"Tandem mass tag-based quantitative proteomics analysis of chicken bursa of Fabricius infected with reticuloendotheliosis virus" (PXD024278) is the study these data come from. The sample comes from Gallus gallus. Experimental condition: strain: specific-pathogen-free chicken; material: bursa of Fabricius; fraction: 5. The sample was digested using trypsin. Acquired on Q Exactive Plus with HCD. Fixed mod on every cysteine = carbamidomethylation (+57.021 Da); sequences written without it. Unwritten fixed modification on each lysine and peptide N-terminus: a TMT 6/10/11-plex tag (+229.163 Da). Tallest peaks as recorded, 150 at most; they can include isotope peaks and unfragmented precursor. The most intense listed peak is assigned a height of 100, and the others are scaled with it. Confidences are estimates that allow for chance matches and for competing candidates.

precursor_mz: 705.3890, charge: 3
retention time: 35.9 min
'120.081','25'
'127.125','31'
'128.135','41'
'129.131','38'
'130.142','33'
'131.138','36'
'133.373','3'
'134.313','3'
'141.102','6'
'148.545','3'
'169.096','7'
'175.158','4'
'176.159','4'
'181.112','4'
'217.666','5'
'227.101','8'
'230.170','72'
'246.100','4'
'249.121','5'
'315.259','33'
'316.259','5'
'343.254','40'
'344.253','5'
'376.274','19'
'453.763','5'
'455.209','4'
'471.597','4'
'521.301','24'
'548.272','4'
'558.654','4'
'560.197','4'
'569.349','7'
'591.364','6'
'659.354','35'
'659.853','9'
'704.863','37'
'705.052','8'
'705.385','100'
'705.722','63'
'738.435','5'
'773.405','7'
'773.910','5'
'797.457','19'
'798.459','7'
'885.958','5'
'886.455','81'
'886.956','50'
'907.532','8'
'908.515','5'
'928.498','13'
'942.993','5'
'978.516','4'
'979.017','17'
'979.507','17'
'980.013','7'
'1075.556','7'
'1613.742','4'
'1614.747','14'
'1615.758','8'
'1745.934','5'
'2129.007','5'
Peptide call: IPELDFEIPAFSQK with a sodium ion in place of a proton (+21.982 Da) (unlocalised)
ID confidence: probable, 90%
Organism: Gallus gallus
Precursor neutral mass: 2113.145 Da
Marked peaks: 120.081 (imm(F)), 127.125 (reporter ion), 128.135 (reporter ion), 129.131 (reporter ion), 130.142 (reporter ion), 131.138 (reporter ion), 141.102 (int PA-CO), 169.096 (int PA), 227.101 (int PE), 230.170 (intact tag), 315.259 (a1), 316.259 (a1 iso1), 343.254 (b1), 376.274 (y1), 453.763 (y6 2+), 455.209 (int PELD), 569.349 (b3), 591.364 (y3), 659.354 (y9 2+), 659.853 (y9 2+ iso1), 705.385 (prec 3+), 705.722 (prec 3+ iso1), 738.435 (y4), 773.405 (y11 2+), 773.910 (y11 2+ iso1), 797.457 (b5), 798.459 (b5 iso1), 886.455 (y13 2+), 886.956 (y13 2+ iso1)